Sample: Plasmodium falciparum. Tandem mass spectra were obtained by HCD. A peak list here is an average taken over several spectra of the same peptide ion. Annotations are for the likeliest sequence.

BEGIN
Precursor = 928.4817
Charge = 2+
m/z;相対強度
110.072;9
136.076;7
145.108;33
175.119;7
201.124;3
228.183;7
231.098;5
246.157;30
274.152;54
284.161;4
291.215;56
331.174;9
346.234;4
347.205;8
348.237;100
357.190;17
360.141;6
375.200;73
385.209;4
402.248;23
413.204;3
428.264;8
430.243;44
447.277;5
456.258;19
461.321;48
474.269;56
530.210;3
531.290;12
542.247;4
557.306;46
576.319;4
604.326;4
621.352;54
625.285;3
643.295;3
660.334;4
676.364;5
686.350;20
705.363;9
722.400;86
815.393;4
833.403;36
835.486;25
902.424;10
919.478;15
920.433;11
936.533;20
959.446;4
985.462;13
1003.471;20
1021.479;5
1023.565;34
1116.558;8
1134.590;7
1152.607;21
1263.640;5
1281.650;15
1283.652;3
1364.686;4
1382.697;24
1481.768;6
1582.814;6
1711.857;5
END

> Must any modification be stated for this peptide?
Yes, specifically an iTRAQ 4-plex tag on the N-terminus, carbamidomethylation on C11 and an iTRAQ 4-plex tag on K14.

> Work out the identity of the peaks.
291.215 -> y1, 348.237 -> y2, 461.321 -> y3, 621.352 -> y4, 722.400 -> y5, 835.486 -> y6, 936.533 -> y7, 1023.565 -> y8, 1152.607 -> y9, 1281.650 -> y10, 1382.697 -> y11, 1481.768 -> y12, 1582.814 -> y13, 274.152 -> b1, 375.200 -> b2, 474.269 -> b3, 833.403 -> b6, 920.433 -> b7, 1021.479 -> b8, 604.326 -> y4-NH3, 1263.640 -> y10-H2O, 1364.686 -> y11-H2O, 357.190 -> b2-H2O, 456.258 -> b3-H2O, 557.306 -> b4-H2O, 686.350 -> b5-H2O, 815.393 -> b6-H2O, 902.424 -> b7-H2O, 1003.471 -> b8-H2O, 1116.558 -> b9-H2O, 246.157 -> a1, 347.205 -> a2, 919.478 -> precursor-H2O²⁺, 201.124 -> int(TV), 231.098 -> int(TE), 360.141 -> int(TEE), 145.108 -> intact tag

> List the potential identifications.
{"[iTRAQ4plex]-ETVTEESTITC[Carbamidomethyl]LGK[iTRAQ4plex]": 0.99}

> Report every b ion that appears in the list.
b1, b2, b3, b6, b7 and b8.

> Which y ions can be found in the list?
y1, y2, y3, y4, y5, y6, y7, y8, y9, y10, y11, y12 and y13.

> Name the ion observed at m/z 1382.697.
m/z 1382.697 = y11; the last 11 residues (TEESTITCLGK), charge 1+.